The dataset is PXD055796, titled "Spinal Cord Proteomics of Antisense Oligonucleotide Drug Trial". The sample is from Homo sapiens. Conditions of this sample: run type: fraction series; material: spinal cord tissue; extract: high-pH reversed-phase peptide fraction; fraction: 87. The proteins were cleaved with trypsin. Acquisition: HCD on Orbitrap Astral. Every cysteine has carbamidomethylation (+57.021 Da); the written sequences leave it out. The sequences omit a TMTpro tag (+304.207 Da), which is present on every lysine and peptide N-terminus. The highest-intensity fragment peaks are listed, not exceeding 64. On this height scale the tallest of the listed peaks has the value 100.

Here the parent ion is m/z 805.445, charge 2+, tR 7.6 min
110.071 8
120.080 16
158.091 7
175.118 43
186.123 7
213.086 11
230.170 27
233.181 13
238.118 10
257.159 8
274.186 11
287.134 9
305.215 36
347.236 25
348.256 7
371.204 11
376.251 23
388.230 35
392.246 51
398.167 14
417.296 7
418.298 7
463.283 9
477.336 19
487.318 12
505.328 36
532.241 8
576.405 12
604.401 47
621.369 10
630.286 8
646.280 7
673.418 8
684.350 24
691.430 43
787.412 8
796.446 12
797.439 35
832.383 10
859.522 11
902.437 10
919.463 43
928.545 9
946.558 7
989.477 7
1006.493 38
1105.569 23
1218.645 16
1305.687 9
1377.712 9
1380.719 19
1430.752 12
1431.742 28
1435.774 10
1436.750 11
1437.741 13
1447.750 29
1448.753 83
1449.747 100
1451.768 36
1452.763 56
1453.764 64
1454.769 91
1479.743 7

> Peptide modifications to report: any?
No modifications to list.

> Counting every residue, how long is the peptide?
12 amino acid residues.

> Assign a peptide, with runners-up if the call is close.
* SLVSPASFENVR 99%

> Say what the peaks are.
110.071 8 n/a
120.080 16 imm F
158.091 7 y1-NH3
175.118 43 y1
186.123 7 n/a
213.086 11 n/a
230.170 27 n/a
233.181 13 n/a
238.118 10 n/a
257.159 8 y2-NH3
274.186 11 y2
287.134 9 n/a
305.215 36 intact tag
347.236 25 n/a
348.256 7 n/a
371.204 11 y3-NH3
376.251 23 n/a
388.230 35 y3
392.246 51 b1
398.167 14 n/a
417.296 7 n/a
418.298 7 n/a
463.283 9 n/a
477.336 19 a2
487.318 12 b2-H2O
505.328 36 b2
532.241 8 PASFE internal
576.405 12 a3
604.401 47 b3
621.369 10 n/a
630.286 8 n/a
646.280 7 PASFEN internal
673.418 8 b4-H2O
684.350 24 n/a
691.430 43 b4
787.412 8 n/a
796.446 12 parent-H2O^2
797.439 35 n/a
832.383 10 n/a
859.522 11 b6
902.437 10 y8-NH3
919.463 43 y8
928.545 9 b7-H2O
946.558 7 b7
989.477 7 y9-NH3
1006.493 38 y9
1105.569 23 y10
1218.645 16 y11
1305.687 9 n/a
1377.712 9 n/a
1380.719 19 n/a
1430.752 12 n/a
1431.742 28 n/a
1435.774 10 b11
1436.750 11 n/a
1437.741 13 n/a
1447.750 29 n/a
1448.753 83 n/a
1449.747 100 n/a
1451.768 36 n/a
1452.763 56 n/a
1453.764 64 n/a
1454.769 91 n/a
1479.743 7 n/a

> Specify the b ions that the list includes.
b1, b2, b3, b4, b6, b7 and b11.

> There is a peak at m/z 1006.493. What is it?
m/z 1006.493, ion y9, the last 9 residues (SPASFENVR), charge 1+.

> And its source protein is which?
Ras-related C3 botulinum toxin substrate 1 (RAC1, P63000), residues 83 to 94 (other genes whose proteins hold it: 1).